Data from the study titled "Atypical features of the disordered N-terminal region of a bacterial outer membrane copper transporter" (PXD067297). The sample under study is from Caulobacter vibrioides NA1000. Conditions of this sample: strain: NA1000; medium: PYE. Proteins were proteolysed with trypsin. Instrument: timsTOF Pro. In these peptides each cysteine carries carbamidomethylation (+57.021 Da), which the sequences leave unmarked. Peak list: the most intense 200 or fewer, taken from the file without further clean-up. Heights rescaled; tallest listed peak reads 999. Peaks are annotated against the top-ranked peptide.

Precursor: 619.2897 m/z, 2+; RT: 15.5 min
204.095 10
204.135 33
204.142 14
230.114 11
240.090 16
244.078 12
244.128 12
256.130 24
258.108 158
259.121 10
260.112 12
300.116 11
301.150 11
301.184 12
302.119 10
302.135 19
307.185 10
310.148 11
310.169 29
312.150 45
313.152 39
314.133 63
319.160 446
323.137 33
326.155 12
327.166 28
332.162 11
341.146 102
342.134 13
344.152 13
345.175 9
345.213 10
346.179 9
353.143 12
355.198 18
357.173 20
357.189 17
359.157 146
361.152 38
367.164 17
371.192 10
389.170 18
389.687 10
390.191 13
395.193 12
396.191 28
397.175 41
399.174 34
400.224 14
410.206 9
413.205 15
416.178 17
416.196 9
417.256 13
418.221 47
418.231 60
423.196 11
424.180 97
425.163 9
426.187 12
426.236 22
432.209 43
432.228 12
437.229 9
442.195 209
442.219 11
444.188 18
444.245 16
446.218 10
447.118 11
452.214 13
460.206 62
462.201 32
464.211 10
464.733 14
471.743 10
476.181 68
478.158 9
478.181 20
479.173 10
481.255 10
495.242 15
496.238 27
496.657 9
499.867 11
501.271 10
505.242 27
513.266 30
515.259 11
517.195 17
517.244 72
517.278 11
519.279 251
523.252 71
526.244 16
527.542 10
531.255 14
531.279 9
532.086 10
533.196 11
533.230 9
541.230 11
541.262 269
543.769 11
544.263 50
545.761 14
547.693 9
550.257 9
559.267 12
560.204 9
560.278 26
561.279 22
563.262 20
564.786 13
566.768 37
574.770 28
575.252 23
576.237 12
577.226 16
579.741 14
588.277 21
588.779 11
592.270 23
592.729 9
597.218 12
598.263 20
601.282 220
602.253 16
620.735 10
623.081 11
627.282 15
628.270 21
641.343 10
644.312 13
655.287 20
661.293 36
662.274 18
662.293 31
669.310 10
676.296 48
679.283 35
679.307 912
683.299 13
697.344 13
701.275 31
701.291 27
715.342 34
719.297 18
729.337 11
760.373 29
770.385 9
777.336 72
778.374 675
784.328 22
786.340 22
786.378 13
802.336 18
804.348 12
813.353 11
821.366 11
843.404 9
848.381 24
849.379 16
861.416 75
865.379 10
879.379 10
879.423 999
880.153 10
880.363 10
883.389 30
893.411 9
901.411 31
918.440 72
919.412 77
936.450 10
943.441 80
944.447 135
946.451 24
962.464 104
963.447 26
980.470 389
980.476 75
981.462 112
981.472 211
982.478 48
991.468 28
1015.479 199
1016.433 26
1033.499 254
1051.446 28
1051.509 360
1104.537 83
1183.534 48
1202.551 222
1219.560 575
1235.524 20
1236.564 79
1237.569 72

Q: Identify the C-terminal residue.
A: K, that is, lysine.

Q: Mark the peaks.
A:
204.135,y2
230.114,a3
244.128,int AAT
258.108,b3
301.150,y3-H2O
302.135,y3-NH3
319.160,y3
341.146,b4-H2O
345.175,int AATT
359.157,b4
361.152,int TVC
389.687,y7++
418.231,y4
432.209,a5
442.195,b5-H2O
460.206,b5
462.201,int TTVC
476.181,int CTVN[Deamidated]
501.271,y5-H2O
519.279,y5
531.279,a6
541.262,b6-H2O
559.267,b6
661.293,y6-H2O
662.274,y6-NH3
662.293,y6-H2O isotope
679.307,y6
701.291,b7-H2O
719.297,b7
760.373,y7-H2O
778.374,y7
802.336,b8-H2O
861.416,y8-H2O
879.423,y8
901.411,b9-H2O
919.412,b9
962.464,y9-H2O
963.447,y9-NH3
980.470,y9
981.472,y9 isotope
982.478,y9 2nd isotope
1016.433,b10-H2O
1033.499,y10-H2O
1051.509,y10
1104.537,y11-H2O
1237.569,precursor

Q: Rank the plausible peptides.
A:
* DAATTVCTVN[Deamidated]GK 98%

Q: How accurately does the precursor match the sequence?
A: The calculated m/z equals 619.2901; accordingly, the error equals -0.6 ppm.

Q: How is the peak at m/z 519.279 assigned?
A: At m/z 519.279: y5, corresponding to the last 5 residues (TVNGK), charge 1+.

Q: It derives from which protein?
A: UrcA family protein (CCNA_03896, A0A0H3IA78), residues 47 to 58.